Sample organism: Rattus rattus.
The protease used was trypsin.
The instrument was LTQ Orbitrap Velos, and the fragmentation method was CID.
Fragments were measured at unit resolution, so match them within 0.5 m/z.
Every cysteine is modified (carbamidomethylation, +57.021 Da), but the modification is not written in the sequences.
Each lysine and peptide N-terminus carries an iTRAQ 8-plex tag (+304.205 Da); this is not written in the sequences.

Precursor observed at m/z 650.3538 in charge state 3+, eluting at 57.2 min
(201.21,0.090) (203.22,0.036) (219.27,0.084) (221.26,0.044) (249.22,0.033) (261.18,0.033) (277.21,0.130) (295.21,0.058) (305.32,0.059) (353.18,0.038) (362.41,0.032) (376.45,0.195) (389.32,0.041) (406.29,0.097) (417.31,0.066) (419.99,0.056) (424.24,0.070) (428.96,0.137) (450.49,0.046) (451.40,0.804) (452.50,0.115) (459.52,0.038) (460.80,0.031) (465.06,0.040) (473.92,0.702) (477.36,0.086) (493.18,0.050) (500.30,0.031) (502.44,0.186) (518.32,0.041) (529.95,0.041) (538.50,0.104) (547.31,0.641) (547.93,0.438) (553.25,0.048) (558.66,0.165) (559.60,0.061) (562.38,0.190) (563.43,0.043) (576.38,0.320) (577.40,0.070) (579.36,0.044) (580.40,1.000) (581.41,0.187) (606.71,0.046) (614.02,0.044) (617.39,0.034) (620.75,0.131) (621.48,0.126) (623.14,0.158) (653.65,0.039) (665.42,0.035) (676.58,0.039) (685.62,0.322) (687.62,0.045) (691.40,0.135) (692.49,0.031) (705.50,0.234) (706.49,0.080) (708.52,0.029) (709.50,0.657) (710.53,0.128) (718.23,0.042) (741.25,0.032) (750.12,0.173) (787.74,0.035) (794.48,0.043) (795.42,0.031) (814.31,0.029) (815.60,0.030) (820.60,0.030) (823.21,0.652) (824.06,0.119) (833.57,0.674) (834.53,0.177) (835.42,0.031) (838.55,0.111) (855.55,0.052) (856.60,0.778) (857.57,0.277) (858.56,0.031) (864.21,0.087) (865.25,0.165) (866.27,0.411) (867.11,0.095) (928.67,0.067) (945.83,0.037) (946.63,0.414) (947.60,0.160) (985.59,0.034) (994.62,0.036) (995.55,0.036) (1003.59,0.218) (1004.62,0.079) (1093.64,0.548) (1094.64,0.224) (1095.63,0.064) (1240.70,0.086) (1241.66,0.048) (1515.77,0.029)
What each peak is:
451.40 y1
580.40 y2
709.50 y3
856.60 y4
428.96 y4++
1003.59 y5
502.44 y5++
623.14 y7++
376.45 b1
477.36 b2
576.38 b3
705.50 b4
833.57 b5
417.31 b5++
946.63 b6
473.92 b6++
1093.64 b7
547.31 b7++
1240.70 b8
620.75 b8++
685.62 b9++
750.12 b10++
562.38 y2-H2O
691.40 y3-H2O
838.55 y4-H2O
985.59 y5-H2O
538.50 b7-H2O++
452.50 y1 isotope
577.40 b3 isotope
581.41 y2 isotope
706.49 b4 isotope
710.53 y3 isotope
834.53 b5 isotope
857.57 y4 isotope
947.60 b6 isotope
1004.62 y5 isotope
1094.64 b7 isotope
1241.66 b8 isotope
Top candidate: ATVEQLM[+15.9949]FEEK
Estimated confidence: 0.99
Elemental formula: C72[13C]14H141N19[15N]2O27S; Calculated monoisotopic mass: 1948.0437 Da; Error: -2.1 ppm; Backbone bonds with an ion: 10 of 10; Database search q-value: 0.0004; From protein: Rab GTPase-binding effector protein 1 (Rabep1, O35550); Measured neutral mass: 1948.040 Da; Residues the ladder does not order: none